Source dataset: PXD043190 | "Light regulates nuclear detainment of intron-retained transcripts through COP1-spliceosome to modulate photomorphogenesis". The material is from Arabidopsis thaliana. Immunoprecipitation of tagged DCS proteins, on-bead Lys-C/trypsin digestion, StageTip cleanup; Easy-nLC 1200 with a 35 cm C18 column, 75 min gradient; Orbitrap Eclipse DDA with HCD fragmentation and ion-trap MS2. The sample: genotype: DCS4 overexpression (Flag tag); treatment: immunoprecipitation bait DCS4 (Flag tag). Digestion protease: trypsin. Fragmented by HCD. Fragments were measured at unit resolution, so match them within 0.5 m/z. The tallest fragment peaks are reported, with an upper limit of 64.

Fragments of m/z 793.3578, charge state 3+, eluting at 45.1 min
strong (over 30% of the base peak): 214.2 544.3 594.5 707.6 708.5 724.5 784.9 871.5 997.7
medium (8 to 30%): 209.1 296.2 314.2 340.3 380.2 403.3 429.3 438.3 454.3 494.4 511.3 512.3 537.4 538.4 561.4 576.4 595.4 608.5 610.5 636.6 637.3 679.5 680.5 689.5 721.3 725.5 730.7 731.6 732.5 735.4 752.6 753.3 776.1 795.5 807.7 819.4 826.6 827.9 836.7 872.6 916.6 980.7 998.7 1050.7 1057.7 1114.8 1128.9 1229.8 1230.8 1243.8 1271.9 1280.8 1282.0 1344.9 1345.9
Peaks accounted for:
454.3  y4
511.3  y5
610.5  y6
826.6  y8
997.7  y10
1243.8  y12
836.7  y16++
209.1  b2
438.3  b5
537.4  b6
594.5  b7
707.6  b8
494.4  y5-NH3
576.4  b7-H2O
689.5  b8-H2O
538.4  b6 isotope
595.4  b7 isotope
708.5  b8 isotope
998.7  y10 isotope
Best match: AHGTAVGLPSEDDMGNSEVGHNAL - very strong, 99%
Chemical formula: C97H152N30O38S
Theoretical neutral mass: 2377.0605 Da
Bond coverage: 11 of 23
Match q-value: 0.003
Measured neutral mass: 2377.052 Da
Order not fixed by the main ion series: A1-H2, G3-A5, P9-D12, D13-M14, G15-N16, S17-E18, H21-L24